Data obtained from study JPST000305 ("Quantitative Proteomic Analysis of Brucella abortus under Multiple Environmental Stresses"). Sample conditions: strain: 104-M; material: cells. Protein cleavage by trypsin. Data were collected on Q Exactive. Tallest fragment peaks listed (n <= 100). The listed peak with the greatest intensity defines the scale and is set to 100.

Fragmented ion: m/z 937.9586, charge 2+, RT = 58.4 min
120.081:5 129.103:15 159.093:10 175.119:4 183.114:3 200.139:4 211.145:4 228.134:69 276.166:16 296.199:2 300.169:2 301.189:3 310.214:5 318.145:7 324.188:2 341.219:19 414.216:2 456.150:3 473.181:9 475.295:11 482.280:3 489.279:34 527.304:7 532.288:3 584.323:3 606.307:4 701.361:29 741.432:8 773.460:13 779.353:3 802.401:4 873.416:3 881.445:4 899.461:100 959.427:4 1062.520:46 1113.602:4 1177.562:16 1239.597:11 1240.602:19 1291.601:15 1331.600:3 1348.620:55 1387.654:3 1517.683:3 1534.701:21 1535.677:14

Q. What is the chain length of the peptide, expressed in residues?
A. The peptide is 17 residues long.

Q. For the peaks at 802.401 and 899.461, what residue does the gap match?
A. Taking the difference yields 97.060, in agreement with proline (P), residue mass 97.053.

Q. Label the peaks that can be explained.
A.
ion	m/z
W immonium	159.09
y1	175.12
a2	200.14
b2	228.13
b3-NH3	324.19
b3	341.22
internal NIW	414.22
internal WGND	473.18
y5	489.28
b4	527.30
b5	584.32
y7	701.36
y8	802.40
y9-H2O	881.45
y9	899.46
b8-NH3	959.43
y10	1062.52
y11	1177.56
y12	1291.60
y13-NH3	1331.60
y13	1348.62
y14-NH3	1517.68
y14	1534.70

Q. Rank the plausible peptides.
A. LNIWGNDYPTPDGTGVR
Posterior probability: 0.99

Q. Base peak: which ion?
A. m/z 899.461 is assigned as y9, that is, the last 9 residues (PTPDGTGVR), charge 1+.

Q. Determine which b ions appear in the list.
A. b2, b3, b4 and b5.

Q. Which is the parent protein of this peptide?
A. UDP-glucose 4-epimerase (galE-1, F8WJQ7), residues 214 to 230.